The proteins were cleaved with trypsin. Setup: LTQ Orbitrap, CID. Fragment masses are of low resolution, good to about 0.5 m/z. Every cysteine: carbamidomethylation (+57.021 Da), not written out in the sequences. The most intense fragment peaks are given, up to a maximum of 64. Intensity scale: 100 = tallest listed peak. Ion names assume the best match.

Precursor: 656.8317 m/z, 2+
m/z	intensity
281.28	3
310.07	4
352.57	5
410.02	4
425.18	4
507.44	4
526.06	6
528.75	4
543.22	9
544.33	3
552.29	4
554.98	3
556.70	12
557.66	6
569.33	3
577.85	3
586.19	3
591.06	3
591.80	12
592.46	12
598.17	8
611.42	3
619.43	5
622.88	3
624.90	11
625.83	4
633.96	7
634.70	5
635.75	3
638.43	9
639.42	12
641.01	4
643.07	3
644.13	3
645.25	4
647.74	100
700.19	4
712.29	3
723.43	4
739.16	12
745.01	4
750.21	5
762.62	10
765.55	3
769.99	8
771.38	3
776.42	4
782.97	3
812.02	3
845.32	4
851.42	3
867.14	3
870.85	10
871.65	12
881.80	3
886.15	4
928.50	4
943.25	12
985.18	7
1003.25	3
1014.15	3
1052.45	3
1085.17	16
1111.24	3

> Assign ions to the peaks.
310.07: y2+
425.18: y3+
526.06: y4+
739.16: y6+
943.25: y8+
1085.17: y10+
543.22: y10++
1003.25: b10+
410.02: b5-NH3+
647.74: p-H2O++

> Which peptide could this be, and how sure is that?
* QVAAGFNVTDYK 99%